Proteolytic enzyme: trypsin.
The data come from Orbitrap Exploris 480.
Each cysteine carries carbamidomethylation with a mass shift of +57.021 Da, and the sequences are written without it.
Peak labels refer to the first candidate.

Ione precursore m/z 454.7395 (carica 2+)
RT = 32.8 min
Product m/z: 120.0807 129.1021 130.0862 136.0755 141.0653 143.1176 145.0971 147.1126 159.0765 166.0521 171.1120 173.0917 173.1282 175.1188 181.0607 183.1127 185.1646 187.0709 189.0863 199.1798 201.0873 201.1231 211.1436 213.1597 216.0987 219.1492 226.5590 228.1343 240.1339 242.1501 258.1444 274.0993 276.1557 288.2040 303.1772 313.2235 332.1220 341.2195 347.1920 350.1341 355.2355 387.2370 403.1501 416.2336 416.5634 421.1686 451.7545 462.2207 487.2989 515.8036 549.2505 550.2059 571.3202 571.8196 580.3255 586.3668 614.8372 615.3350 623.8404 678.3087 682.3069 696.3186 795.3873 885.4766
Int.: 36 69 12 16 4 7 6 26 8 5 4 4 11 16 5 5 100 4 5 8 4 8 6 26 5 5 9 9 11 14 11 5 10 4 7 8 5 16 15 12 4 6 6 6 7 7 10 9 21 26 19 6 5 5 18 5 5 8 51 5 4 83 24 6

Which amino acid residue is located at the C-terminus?
Lysine, written K.

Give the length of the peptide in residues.
A total of 8 residues.

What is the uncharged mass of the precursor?
M = (m/z − 1.00728) × 2 = 907.464 Da.

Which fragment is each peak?
147.11 is y(1); 276.16 is y(2); 347.19 is y(3); 462.22 is y(4); 549.25 is y(5); 696.32 is y(6); 795.39 is y(7); 213.16 is b(2); 129.10 is y(1)-H2O; 130.09 is y(1)-NH3; 258.14 is y(2)-H2O; 678.31 is y(6)-H2O; 185.16 is a(2); 159.08 is int DA-CO; 173.09 is int AE-CO; 187.07 is int DA; 201.09 is int AE; 332.12 is int FSD-H2O; 350.13 is int FSD; 421.17 is int FSDA; 120.08 is F immonium

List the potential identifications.
IVFSDAEK (99%)